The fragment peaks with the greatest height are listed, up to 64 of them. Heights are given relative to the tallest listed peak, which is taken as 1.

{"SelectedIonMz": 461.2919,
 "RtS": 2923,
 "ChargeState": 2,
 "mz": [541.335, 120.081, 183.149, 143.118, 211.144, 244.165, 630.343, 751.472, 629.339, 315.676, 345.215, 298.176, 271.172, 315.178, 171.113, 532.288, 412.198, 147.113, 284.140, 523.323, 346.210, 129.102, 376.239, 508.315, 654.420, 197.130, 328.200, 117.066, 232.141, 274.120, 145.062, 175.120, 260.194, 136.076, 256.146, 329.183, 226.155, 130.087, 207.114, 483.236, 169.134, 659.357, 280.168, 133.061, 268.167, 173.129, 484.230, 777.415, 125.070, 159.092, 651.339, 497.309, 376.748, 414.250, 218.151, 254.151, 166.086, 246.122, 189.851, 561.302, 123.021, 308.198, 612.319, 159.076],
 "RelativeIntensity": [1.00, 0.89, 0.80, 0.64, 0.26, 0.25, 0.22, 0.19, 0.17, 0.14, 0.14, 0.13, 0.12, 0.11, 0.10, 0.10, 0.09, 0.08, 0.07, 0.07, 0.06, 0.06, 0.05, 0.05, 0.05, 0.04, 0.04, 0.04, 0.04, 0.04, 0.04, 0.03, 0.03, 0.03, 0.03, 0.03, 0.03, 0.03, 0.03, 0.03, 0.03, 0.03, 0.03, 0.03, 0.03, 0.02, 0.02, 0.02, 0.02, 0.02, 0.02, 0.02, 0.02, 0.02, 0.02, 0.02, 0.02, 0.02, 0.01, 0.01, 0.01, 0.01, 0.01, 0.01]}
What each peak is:
- 147.113: y1+ +K
- 244.165: y2+ +P
- 345.215: y3+ +T
- 541.335: y5+ +PV
- 271.172: y5++
- 654.420: y6+ +I
- 751.472: y7+ +P
- 376.239: y7++
- 171.113: b2+ +GI
- 268.167: b3+ +P
- 129.102: y1-H2O+
- 130.087: y1-NH3+
- 226.155: y2-H2O+
- 523.323: y5-H2O+
- 143.118: a2+
- 169.134: internal-PV-CO
- 183.149: internal-IP-CO
- 197.130: internal-PV
- 211.144: internal-IP
- 280.168: internal-PVT-H2O
- 298.176: internal-PVT
- 308.198: internal-PIP
- 508.315: internal-PIPVT
Peptide: GIPIPVTPK [99%]
Modified residues: none | Chemical formula: C44H76N10O11 | Explained intensity: 61% | Bonds covered: 6 of 8 | Protein match: Argininosuccinate synthase (ASS1, P00966) | Residues: 168-176 | Taxon: Homo sapiens | Neutral mass: 920.569 Da | Cleavage: one end was not made by the enzyme | Order taken from the database: G1-I2, P5-V6

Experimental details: Origin (species): Homo sapiens. Experimental condition: material: laser-microdissected kidney biopsy tissue (FFPE); clinical group: idiopathic nephrotic syndrome. The protease used was trypsin. Acquired on Orbitrap Exploris 480 with HCD.